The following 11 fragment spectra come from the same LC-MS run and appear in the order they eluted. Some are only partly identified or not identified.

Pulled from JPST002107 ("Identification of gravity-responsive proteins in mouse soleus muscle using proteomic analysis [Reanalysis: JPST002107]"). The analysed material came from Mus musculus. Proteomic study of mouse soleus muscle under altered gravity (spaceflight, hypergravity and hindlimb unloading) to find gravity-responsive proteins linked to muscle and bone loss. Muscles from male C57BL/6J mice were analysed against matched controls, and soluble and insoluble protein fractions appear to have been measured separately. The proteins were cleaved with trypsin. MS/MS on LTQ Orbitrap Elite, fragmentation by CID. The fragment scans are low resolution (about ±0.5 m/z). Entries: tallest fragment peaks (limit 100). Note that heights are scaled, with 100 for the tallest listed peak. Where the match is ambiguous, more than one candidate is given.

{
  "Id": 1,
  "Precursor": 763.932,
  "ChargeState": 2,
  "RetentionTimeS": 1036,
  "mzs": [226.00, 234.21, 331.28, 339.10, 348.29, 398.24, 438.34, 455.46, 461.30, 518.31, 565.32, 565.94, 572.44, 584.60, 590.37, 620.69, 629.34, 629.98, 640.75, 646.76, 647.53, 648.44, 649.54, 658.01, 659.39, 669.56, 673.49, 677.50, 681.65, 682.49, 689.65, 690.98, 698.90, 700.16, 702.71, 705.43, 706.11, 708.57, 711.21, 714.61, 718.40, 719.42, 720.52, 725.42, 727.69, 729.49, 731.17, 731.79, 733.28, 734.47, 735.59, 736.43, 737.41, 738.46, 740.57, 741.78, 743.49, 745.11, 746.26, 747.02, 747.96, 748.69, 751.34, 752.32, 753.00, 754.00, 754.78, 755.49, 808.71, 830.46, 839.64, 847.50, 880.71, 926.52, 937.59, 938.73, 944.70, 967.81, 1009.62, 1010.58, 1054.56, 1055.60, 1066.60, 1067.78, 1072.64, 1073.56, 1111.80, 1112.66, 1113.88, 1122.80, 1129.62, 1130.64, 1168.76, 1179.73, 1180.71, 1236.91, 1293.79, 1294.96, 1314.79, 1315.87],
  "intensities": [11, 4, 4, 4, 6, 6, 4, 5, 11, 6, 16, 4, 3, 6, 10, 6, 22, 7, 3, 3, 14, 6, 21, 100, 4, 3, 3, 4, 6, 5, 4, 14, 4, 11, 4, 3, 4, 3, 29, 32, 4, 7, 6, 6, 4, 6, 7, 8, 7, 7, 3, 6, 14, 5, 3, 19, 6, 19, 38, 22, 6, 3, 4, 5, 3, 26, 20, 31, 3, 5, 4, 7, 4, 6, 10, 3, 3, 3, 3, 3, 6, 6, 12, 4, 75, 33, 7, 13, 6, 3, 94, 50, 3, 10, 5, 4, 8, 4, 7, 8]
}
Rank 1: VLGKPK[Carbamidomethyl]QEELNSK 50%; alternatively VLGK[Carbamidomethyl]PKQEELNSK 25%; alternatively other 25%
The fragments leave the site open.
Fragment ions, assuming the first: 234.21 -> y2+, 331.28 -> y3-NH3+, 348.29 -> y3+, 398.24 -> b4+, 461.30 -> y4+, 565.32 -> y9++, 590.37 -> y5+, 629.34 -> y10++, 647.53 -> b11++, 658.01 -> y11++, 690.98 -> b12++, 714.61 -> y12++, 719.42 -> y6+, 808.71 -> b7+, 830.46 -> y7-NH3+, 847.50 -> y7+, 937.59 -> b8+, 938.73 -> b8+ 13C, 1066.60 -> b9+, 1067.78 -> b9+ 13C, 1112.66 -> y9-NH3+, 1129.62 -> y9+, 1130.64 -> y9+ 13C, 1179.73 -> b10+, 1180.71 -> b10+ 13C, 1293.79 -> b11+, 1294.96 -> b11+ 13C, 1314.79 -> y11+

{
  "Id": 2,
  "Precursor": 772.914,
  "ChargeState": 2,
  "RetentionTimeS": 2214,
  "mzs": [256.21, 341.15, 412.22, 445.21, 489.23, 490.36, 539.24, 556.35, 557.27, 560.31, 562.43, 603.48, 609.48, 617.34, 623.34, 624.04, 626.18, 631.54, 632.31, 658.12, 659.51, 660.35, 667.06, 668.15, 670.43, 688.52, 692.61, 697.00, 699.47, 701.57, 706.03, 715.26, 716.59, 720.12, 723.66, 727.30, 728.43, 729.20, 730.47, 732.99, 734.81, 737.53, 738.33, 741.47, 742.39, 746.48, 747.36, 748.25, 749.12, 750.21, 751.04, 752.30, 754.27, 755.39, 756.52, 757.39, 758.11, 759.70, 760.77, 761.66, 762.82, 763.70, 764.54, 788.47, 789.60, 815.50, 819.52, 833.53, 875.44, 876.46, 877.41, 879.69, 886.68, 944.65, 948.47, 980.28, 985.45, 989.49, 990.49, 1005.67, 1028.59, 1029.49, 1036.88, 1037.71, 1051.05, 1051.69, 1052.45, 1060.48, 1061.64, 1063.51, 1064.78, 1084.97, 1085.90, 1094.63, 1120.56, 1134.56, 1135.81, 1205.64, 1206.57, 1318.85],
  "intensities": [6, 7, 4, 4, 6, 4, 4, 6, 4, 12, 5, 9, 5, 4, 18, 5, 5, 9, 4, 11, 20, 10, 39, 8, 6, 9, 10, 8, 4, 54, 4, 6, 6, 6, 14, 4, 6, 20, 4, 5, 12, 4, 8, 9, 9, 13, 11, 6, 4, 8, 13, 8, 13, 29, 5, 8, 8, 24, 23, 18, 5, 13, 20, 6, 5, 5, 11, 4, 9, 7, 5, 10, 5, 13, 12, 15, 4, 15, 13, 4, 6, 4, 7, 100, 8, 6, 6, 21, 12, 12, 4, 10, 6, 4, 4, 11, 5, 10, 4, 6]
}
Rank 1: unknown

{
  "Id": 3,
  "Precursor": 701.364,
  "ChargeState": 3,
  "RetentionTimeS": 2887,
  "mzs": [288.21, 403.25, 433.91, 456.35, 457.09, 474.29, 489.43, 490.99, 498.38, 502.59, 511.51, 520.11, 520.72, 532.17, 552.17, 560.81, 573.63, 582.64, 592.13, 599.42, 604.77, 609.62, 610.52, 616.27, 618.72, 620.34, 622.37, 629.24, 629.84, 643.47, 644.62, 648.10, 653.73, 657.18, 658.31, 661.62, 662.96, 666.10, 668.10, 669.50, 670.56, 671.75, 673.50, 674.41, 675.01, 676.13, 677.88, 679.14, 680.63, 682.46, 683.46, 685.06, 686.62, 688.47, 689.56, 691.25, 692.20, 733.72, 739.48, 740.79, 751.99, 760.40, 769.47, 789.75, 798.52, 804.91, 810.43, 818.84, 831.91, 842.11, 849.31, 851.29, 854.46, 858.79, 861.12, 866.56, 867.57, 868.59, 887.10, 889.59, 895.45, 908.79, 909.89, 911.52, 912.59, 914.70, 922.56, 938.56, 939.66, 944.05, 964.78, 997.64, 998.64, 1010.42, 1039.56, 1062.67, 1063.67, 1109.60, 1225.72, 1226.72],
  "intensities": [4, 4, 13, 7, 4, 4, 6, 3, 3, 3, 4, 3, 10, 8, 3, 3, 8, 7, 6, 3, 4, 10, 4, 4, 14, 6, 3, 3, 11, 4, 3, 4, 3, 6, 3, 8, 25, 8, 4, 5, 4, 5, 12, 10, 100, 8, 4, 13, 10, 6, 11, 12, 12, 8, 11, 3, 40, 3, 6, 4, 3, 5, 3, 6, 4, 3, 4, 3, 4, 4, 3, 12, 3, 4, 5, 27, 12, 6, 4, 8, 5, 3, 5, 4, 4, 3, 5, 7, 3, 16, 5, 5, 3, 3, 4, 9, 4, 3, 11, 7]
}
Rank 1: DYRNFNKTPVPFGGPHVR picked at isotope +1 75%; alternatively other 25%
Fragment ions: 433.91 -> y8++, 520.72 -> b8++, 618.72 -> b10++, 622.37 -> y6+, 662.96 -> y17+++, 679.14 -> b5-NH3+, 769.47 -> y7+, 810.43 -> b6+, 866.56 -> y8+, 867.57 -> y8+ 13C, 938.56 -> b7+, 939.66 -> b7+ 13C, 1039.56 -> b8+, 1062.67 -> y10+, 1063.67 -> y10+ 13C

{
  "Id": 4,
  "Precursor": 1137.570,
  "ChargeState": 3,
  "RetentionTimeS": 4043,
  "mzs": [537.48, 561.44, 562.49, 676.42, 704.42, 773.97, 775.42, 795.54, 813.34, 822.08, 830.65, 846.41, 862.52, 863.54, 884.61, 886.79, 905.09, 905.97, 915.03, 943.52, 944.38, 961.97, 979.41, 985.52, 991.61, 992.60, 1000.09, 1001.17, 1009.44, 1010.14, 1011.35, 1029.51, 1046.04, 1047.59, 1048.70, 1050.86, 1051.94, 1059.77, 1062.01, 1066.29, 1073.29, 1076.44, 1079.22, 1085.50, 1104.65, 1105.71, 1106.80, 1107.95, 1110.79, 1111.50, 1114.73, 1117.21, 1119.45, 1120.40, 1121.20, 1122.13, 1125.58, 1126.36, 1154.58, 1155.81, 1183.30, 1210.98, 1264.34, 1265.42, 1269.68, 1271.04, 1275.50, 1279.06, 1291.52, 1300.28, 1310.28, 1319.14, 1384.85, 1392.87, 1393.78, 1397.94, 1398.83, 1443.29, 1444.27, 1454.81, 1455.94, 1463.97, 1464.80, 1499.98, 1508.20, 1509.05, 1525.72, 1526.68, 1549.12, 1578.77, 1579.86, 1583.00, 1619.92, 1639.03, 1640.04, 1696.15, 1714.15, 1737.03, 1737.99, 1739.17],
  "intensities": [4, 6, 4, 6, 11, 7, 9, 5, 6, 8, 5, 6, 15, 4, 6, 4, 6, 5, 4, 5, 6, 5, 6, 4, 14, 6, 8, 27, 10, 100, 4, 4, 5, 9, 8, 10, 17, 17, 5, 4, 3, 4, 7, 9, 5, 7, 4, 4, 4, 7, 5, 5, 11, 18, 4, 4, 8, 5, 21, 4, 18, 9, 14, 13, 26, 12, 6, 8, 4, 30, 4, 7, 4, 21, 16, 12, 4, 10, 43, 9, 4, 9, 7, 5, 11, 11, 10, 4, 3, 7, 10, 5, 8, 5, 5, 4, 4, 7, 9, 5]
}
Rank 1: ASTHETWAYGK[Carbamidomethyl]EQILLQKDYESASLTEVR 55%; alternatively ASTHETWAYGKE[Carbamidomethyl]QILLQKDYESASLTEVR 10%; alternatively other 35%
The fragments leave the site open.
Fragment ions, assuming the first: 704.42 -> y6+, 775.42 -> y7+, 813.34 -> b7+, 830.65 -> b14++, 862.52 -> y8+, 863.54 -> y8+ 13C, 943.52 -> b16++, 991.61 -> y9+, 992.60 -> y9+ 13C, 1029.51 -> b9-H2O+, 1047.59 -> b9+, 1104.65 -> b10+, 1154.58 -> y10+, 1210.98 -> b20++, 1264.34 -> y21++, 1269.68 -> y11+, 1392.87 -> y23++, 1397.94 -> b24++, 1443.29 -> y24++, 1508.20 -> y25++, 1525.72 -> y13+, 1526.68 -> y13+ 13C, 1639.03 -> y14+, 1640.04 -> y14+ 13C

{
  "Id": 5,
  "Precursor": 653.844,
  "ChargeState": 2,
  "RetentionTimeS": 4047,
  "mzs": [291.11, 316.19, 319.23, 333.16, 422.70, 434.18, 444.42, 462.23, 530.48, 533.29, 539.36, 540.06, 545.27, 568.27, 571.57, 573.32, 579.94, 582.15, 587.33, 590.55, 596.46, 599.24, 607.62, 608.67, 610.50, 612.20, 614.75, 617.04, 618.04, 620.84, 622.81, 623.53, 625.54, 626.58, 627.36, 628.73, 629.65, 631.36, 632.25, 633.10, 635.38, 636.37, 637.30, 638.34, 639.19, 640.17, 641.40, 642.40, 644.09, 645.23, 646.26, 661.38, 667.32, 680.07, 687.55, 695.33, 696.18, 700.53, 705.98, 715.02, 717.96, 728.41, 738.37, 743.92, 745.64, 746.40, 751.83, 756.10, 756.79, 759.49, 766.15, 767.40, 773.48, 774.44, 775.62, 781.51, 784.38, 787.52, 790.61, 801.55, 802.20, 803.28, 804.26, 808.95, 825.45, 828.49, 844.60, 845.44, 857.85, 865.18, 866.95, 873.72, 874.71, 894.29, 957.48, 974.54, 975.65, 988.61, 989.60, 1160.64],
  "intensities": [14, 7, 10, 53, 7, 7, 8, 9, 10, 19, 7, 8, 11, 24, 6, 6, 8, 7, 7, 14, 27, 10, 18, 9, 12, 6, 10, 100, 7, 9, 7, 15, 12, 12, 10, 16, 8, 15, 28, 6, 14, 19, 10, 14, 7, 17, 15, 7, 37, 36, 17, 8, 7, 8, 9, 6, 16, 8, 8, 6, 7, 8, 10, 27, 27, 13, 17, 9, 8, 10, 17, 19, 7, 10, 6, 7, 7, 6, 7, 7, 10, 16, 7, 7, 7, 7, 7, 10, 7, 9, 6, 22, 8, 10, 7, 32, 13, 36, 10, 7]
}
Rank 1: [Carbamidomethyl]-NFDKVLAEWK 70%; alternatively other 30%
Fragment ions: 291.11 -> a2+, 316.19 -> y2-NH3+, 319.23 -> b2+, 333.16 -> y2+, 434.18 -> b3+, 462.23 -> y3+, 533.29 -> y4+, 545.27 -> b4-NH3+, 661.38 -> b5+, 728.41 -> y6-NH3+, 745.64 -> y6+, 774.44 -> b6+, 775.62 -> b6+ 13C, 828.49 -> b7-NH3+, 845.44 -> b7+, 873.72 -> y7+, 874.71 -> y7+ 13C, 957.48 -> b8-NH3+, 974.54 -> b8+, 975.65 -> b8+ 13C, 988.61 -> y8+, 989.60 -> y8+ 13C, 1160.64 -> b9+

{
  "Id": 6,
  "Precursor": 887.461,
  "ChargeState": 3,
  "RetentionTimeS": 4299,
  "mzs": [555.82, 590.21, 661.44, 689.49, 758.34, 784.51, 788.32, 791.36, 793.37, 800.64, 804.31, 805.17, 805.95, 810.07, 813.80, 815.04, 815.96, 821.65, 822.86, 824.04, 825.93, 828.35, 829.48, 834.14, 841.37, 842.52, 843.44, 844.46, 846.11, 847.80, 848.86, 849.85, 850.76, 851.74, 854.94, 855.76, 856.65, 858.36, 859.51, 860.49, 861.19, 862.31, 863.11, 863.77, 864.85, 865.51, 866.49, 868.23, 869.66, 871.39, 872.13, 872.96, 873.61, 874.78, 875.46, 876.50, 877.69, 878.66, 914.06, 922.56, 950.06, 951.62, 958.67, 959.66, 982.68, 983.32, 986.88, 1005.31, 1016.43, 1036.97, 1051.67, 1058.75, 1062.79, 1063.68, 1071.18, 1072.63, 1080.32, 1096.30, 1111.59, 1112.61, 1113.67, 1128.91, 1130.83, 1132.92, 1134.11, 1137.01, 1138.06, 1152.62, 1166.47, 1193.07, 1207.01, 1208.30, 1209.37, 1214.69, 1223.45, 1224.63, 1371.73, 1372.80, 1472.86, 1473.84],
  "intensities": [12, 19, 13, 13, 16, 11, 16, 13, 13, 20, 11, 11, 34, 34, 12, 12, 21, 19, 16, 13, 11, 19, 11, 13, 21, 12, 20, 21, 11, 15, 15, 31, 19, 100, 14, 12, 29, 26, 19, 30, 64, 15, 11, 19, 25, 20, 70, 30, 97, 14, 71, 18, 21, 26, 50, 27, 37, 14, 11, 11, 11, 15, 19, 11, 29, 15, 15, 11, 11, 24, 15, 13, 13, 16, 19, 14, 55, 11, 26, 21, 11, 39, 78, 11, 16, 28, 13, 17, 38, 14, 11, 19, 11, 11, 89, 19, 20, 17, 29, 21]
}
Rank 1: TLNATGEEIIQQSSKTDVN[Deamidated]ILQEK 80%; alternatively TLNATGEEIIQQ[Deamidated]SSKTDVNILQEK 5%; alternatively other 15%
The fragments leave the site open.
Fragment ions, assuming the first: 810.07 -> y14++, 844.46 -> y7+, 851.74 -> b16++, 866.49 -> y15++, 958.67 -> b18++, 1072.63 -> b20++, 1080.32 -> y19++, 1128.91 -> b21++, 1130.83 -> y20++, 1152.62 -> b11-H2O+, 1166.47 -> y21++, 1193.07 -> b22++, 1223.45 -> y22++

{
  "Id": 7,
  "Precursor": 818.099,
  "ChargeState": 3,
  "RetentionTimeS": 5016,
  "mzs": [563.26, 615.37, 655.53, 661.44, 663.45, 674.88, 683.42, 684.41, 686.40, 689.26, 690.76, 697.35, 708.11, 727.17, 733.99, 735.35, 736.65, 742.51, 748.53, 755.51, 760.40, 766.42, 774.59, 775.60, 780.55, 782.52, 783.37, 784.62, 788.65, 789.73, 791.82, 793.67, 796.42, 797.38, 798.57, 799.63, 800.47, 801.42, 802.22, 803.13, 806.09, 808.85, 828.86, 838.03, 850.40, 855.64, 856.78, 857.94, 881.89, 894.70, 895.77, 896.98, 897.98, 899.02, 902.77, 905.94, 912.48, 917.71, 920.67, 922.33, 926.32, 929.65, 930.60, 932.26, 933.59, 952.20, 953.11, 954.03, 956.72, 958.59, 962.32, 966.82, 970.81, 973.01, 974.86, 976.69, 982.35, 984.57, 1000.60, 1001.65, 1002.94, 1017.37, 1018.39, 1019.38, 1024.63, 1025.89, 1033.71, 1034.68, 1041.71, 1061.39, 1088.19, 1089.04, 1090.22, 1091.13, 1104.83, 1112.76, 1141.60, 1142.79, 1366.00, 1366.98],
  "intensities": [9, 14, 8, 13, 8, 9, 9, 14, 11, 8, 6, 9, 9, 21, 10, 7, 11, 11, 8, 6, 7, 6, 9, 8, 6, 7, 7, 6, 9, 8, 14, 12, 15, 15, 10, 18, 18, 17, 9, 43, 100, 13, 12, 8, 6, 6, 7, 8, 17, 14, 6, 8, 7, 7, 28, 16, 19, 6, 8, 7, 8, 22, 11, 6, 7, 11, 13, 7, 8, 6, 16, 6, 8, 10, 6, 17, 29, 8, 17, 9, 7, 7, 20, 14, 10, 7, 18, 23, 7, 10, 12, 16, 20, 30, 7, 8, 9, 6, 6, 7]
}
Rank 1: SSLKLLSN[Deamidated]LFANYAGADAPADKGK 45%; alternatively SSLKLLSNLFANYAGADAPADKGK picked at isotope +1 30%; alternatively SSLKLLSNLFAN[Deamidated]YAGADAPADKGK 10%; alternatively other 15%
Fragment ions, assuming the first: 615.37 -> y6+, 674.88 -> y14++, 686.40 -> y7+, 727.17 -> b13++, 748.53 -> y15++, 905.94 -> y18++, 912.48 -> y10-NH3+, 929.65 -> y10+ or a9+, 1000.60 -> y11+, 1001.65 -> y11+ 13C, 1061.39 -> b21++, 1104.83 -> b10+

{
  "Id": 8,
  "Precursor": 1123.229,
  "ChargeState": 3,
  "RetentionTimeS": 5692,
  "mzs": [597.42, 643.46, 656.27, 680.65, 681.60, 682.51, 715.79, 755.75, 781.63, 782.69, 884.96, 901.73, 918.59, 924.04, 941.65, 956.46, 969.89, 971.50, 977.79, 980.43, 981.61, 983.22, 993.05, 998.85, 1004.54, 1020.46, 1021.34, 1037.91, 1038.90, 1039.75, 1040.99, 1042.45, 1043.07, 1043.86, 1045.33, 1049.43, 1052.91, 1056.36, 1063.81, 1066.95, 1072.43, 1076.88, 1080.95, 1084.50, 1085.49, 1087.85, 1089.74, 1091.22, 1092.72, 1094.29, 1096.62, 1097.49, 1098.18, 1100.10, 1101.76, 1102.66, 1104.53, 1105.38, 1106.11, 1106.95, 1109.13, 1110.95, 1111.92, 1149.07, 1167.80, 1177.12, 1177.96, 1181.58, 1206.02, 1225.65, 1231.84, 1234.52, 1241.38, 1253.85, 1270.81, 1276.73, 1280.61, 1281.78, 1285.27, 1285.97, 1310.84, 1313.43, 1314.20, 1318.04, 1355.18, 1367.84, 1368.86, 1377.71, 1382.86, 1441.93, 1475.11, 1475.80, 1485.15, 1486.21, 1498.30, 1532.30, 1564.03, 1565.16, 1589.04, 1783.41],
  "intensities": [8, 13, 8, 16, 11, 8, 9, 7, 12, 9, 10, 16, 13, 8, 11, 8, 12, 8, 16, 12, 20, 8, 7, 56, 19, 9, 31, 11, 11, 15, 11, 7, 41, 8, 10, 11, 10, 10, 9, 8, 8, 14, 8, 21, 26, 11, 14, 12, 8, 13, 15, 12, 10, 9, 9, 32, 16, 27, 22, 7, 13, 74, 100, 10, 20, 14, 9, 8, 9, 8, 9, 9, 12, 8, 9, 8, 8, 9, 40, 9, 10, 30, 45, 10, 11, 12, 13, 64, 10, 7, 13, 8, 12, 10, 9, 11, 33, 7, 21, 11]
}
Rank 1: unidentified

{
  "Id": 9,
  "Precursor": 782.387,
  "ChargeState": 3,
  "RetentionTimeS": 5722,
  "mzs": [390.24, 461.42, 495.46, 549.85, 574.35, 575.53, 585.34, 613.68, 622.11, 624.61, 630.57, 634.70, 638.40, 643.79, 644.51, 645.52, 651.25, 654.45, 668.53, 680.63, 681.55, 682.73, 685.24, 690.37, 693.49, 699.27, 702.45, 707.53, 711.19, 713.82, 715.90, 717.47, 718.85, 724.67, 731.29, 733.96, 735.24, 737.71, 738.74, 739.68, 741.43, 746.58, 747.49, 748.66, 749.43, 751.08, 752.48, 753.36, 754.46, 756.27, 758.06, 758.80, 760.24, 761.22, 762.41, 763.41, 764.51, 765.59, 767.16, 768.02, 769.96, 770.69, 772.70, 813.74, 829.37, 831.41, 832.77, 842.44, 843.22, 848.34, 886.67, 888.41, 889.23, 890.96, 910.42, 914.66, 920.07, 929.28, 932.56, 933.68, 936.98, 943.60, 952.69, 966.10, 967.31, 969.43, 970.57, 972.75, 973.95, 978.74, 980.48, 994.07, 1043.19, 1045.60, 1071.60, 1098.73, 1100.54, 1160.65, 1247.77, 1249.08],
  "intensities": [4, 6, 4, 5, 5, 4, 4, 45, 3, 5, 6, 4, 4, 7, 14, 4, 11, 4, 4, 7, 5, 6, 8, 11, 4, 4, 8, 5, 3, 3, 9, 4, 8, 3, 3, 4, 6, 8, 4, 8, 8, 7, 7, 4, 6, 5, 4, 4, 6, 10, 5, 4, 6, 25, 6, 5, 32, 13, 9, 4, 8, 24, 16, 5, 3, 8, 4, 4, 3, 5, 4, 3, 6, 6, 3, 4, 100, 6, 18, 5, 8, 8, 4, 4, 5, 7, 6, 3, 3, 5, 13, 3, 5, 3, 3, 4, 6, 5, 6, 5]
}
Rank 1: ENKN[Deamidated]LQQEISDLTEQIAEGGK 35%; alternatively EN[Deamidated]KNLQQEISDLTEQIAEGGK 35%; alternatively ENKNLQ[Deamidated]QEISDLTEQIAEGGK 15%; alternatively ENKNLQQ[Deamidated]EISDLTEQIAEGGK 15%
The fragments leave the site open.
Fragment ions, assuming the first: 390.24 -> y4+, 461.42 -> y5+, 574.35 -> y6+, 651.25 -> b11++, 702.45 -> y7+, 831.41 -> y8+, 932.56 -> y9+, 933.68 -> y9+ 13C, 1045.60 -> y10+, 1098.73 -> b9+, 1160.65 -> y11+, 1247.77 -> y12+

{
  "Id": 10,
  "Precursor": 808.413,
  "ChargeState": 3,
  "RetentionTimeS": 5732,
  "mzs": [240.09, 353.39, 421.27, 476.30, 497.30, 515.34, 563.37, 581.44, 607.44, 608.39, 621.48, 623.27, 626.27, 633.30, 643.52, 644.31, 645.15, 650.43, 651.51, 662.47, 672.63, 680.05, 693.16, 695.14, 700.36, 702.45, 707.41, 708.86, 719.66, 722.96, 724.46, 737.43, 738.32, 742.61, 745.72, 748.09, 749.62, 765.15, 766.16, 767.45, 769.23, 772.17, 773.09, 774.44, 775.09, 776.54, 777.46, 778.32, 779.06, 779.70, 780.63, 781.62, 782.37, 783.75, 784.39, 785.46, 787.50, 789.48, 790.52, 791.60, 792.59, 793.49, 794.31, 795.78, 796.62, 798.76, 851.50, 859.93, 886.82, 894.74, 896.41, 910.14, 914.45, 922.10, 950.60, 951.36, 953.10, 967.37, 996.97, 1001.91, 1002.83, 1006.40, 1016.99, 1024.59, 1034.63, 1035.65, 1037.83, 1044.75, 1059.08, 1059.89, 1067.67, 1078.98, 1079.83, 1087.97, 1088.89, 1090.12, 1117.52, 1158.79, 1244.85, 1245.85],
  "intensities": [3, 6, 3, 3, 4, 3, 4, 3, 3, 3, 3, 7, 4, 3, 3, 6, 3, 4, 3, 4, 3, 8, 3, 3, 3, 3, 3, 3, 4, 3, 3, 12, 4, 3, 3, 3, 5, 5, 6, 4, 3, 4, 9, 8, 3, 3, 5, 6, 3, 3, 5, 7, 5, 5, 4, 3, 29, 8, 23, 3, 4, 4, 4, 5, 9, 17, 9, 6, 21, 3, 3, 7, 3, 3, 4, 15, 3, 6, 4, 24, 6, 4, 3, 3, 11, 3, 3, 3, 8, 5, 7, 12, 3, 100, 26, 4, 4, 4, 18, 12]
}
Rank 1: TFGDTEAQ[Deamidated]VGDVLRLEC[Carbamidomethyl]VLATK 55%; alternatively TFGDTEAQVGDVLRLEC[Carbamidomethyl]VLATK picked at isotope +1 10%; alternatively other 35%
Deamidation and a 13C precursor both add about 1 Da.
Fragment ions, assuming the first: 421.27 -> b4+, 851.50 -> y15++ or b8+, 886.82 -> y16++, 951.36 -> y17++, 1001.91 -> y18++, 1078.98 -> y20-H2O++, 1087.97 -> y20++

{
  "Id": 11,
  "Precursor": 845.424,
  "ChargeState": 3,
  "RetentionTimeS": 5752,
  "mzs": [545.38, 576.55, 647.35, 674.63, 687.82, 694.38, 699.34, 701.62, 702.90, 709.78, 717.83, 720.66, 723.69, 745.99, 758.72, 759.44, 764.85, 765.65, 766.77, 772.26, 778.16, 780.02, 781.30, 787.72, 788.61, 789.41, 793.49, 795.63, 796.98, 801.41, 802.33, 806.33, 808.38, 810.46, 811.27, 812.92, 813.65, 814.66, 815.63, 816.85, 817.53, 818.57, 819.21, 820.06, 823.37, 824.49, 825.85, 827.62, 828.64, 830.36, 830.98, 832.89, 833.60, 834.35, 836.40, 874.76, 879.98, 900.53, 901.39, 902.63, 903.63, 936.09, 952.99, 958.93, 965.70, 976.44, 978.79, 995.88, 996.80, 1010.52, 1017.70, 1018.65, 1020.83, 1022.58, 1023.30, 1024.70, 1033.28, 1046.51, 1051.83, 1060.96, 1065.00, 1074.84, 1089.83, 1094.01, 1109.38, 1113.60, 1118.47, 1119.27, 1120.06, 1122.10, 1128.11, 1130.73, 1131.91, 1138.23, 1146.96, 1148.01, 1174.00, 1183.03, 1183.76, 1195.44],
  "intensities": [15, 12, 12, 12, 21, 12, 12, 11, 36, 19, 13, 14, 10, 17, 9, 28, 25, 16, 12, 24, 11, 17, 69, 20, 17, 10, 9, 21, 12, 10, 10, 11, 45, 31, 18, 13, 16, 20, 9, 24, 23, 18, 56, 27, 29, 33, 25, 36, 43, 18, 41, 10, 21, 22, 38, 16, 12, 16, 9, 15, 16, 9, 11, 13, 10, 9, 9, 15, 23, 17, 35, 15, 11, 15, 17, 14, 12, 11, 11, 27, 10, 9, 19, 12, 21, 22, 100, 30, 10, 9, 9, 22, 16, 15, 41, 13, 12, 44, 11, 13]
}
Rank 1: LEDEC[Carbamidomethyl]SELK[Carbamidomethyl]KDIDDLELTLAK 35%; alternatively LEDEC[Carbamidomethyl]SELKK[Carbamidomethyl]DIDDLELTLAK 30%; alternatively LEDEC[Carbamidomethyl]SELKKD[Carbamidomethyl]IDDLELTLAK 10%; alternatively other 25%
The fragments leave the site open.
Fragment ions, assuming the first: 545.38 -> y5+, 647.35 -> b5+, 702.90 -> b11++, 759.44 -> b12++, 780.02 -> y13++, 816.85 -> b13++, 836.40 -> y14++, 902.63 -> y8+, 976.44 -> b8+, 1017.70 -> y9+, 1018.65 -> y9+ 13C, 1024.70 -> y17++, 1130.73 -> y10+, 1131.91 -> y10+ 13C, 1146.96 -> y19++